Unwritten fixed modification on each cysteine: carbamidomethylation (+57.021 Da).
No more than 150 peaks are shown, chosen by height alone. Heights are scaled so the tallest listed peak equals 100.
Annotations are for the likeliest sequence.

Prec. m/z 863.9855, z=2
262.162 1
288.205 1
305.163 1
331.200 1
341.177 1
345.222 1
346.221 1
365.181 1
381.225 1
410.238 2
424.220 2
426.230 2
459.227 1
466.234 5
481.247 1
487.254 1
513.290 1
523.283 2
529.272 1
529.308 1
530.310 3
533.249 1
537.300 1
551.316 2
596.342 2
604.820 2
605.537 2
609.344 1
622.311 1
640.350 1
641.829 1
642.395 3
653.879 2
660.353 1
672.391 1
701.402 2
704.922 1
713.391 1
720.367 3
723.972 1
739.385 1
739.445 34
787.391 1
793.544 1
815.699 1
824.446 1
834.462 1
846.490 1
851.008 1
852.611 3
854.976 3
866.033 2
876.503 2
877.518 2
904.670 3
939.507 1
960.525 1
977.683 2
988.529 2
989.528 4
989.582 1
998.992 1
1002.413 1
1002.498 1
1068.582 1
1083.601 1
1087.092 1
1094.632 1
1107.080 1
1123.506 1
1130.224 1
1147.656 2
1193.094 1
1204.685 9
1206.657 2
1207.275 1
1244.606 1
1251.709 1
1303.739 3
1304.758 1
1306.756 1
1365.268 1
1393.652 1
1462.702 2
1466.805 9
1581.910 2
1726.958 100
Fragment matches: 288.205 y2 +LR, 345.222 y3 +G, 529.308 y5 +PS, 642.395 y6 +L, 739.445 y7 +P, 876.503 y8 +H, 989.582 y9 +L, 1147.656 y11 +GT, 1204.685 y12 +G, 1303.739 y13 +V, 1466.805 y14 +Y, 424.220 b3 +FLY, 523.283 b4 +V, 988.529 b9, 537.300 y10-NH3++, 720.367 b7-H2O, 960.525 a9, 854.976 parent-H2O++, 1726.958 parent
Ranked matches:
- FLYVGGTLHPLPSGLR | 99%
Calculated mass: 1725.9566 Da
Precursor error: -0.1 ppm
Matched intensity: 67%
Bonds covered: 11 of 15
Protein's organism: Mus musculus
Residues whose order the peaks leave open: F1-L2, G6-T7, P12-S13, L15-R16

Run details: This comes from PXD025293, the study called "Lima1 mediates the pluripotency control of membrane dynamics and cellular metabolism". The sample is from Mus musculus. Conditions of this sample: treatment: proximity-dependent biotinylation of Lima1 interactors; extract: anti-biotin antibody enrichment of biotinylated peptides. Digestion enzyme: trypsin. Spectrometer: timsTOF Pro. The software merged each recognised isotope cluster into one peak at charge 1.